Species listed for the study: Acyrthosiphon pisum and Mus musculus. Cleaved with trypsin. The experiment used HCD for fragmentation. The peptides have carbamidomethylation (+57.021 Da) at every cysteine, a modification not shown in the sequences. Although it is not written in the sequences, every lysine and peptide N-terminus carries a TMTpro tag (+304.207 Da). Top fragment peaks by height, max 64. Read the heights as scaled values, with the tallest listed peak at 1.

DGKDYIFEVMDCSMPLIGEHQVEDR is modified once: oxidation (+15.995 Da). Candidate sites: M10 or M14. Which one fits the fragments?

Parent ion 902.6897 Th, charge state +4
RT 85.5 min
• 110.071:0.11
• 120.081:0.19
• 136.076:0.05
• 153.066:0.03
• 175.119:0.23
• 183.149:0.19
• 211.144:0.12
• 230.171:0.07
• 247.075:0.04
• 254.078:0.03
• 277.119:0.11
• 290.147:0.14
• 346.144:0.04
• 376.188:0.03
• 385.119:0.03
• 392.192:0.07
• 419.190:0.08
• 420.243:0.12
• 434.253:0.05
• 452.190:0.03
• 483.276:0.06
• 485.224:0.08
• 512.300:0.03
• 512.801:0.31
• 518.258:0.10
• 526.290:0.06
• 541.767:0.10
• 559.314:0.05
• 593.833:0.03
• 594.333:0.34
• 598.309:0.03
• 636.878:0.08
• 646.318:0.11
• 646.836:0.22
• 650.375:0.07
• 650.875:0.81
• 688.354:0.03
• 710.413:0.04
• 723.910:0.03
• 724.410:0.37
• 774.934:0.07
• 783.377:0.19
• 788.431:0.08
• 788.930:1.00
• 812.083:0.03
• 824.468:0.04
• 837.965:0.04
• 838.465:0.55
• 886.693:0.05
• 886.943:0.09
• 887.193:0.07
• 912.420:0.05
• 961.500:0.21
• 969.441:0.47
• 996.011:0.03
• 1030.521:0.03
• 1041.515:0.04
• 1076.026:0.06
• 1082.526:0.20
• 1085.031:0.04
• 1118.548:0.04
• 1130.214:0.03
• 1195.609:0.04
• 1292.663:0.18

The site of modification is M14; the peptide is DGKDYIFEVMDCSM[Oxidation]PLIGEHQVEDR. M14 fits b11²⁺ at 961.500, b12²⁺ at 1041.515 and b13²⁺ at 1085.031; the alternative, M10, fails to.

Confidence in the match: almost certain
Fragment matches: 175.12 (y1), 290.15 (y2), 419.19 (y3), 518.26 (y4), 646.32 (y5), 783.38 (y6), 392.19 (y6²⁺), 912.42 (y7), 969.44 (y8), 485.22 (y8²⁺), 1082.53 (y9), 541.77 (y9²⁺), 1195.61 (y10), 598.31 (y10²⁺), 1292.66 (y11), 646.84 (y11²⁺), 420.24 (b1), 512.80 (b4²⁺), 594.33 (b5²⁺), 650.88 (b6²⁺), 724.41 (b7²⁺), 788.93 (b8²⁺), 838.47 (b9²⁺), 961.50 (b11²⁺), 1041.52 (b12²⁺), 1085.03 (b13²⁺), 1076.03 (b13-H2O²⁺), 886.69 (p-CH4SO⁴⁺), 183.15 (int(PL-CO)), 211.14 (int(PL)), 247.08 (int(MD)), 277.12 (int(FE)), 346.14 (int(VMD)), 376.19 (int(FEV)), 452.19 (int(GEHQ)), 110.07 (imm(H)), 120.08 (imm(F)), 136.08 (imm(Y)), 886.94 (p-CH4SO⁴⁺ M+1), 887.19 (p-CH4SO⁴⁺ M+2)